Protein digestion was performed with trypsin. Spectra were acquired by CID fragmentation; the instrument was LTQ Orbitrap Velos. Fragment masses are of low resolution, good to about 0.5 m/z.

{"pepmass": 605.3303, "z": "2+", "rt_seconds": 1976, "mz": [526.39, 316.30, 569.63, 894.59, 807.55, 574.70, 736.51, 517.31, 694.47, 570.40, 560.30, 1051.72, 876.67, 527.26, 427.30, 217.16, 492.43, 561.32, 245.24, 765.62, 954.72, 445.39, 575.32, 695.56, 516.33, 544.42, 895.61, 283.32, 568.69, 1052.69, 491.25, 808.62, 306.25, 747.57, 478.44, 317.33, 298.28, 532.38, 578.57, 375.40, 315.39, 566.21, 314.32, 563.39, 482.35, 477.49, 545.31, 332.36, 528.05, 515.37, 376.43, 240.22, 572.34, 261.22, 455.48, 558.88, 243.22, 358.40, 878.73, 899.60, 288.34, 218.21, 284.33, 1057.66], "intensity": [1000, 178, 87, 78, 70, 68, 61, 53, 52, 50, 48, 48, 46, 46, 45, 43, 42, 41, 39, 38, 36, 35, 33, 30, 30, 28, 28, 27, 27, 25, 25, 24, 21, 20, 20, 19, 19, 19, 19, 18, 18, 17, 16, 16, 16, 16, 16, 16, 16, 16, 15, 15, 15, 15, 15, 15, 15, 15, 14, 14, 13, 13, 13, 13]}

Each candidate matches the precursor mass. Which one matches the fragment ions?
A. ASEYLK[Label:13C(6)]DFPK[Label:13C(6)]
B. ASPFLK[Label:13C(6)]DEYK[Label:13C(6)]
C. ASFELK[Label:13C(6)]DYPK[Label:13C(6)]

B (ASPFLK[Label:13C(6)]DEYK[Label:13C(6)]).

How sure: 99%
Peak annotations: 316.30 y2; 427.30 y3-H2O; 445.39 y3; 516.33 b5; 526.39 y8 2+; 560.30 y4; 569.63 y9 2+; 694.47 y5; 695.56 y5 isotope; 747.57 b7-H2O; 765.62 b7; 807.55 y6; 808.62 y6 isotope; 876.67 b8-H2O; 894.59 b8; 895.61 b8 isotope; 954.72 y7; 1051.72 y8; 1052.69 y8 isotope